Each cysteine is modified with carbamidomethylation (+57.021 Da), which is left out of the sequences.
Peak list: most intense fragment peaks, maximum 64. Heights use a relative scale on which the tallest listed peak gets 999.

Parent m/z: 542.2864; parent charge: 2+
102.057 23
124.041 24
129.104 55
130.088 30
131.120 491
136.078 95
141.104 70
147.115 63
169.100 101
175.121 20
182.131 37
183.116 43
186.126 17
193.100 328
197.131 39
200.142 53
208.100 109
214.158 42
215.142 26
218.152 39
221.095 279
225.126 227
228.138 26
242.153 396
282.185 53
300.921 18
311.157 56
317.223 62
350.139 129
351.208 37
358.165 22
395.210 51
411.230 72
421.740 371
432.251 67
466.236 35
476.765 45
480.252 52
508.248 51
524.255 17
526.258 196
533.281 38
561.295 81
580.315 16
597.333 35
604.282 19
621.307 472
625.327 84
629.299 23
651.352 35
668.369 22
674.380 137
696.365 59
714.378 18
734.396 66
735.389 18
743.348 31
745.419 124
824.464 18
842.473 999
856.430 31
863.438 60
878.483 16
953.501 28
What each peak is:
y1: 147.115
y3: 351.208
y4: 466.236
y5: 629.299
y6: 743.348
y7: 856.430
b2: 228.138
y1-H2O: 129.104
y1-NH3: 130.088
a2: 200.142
prec-H2O 2+: 533.281
imm(Y): 136.078
Shortlist:
1. QVLNYN[Deamidated]GFK	0.85
Calculated mass: 1082.5397 Da | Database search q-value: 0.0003 | Observed mass: 1082.558 Da | Residues the ladder does not order: Q1-V2, G7-F8

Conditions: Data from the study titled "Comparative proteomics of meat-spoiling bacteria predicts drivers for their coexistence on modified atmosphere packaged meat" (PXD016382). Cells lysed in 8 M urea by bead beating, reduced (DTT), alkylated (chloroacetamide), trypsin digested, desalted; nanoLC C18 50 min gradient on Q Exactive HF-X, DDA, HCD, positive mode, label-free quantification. The digesting enzyme was trypsin. The spectra come from Q Exactive HF-X, and fragmentation was by HCD.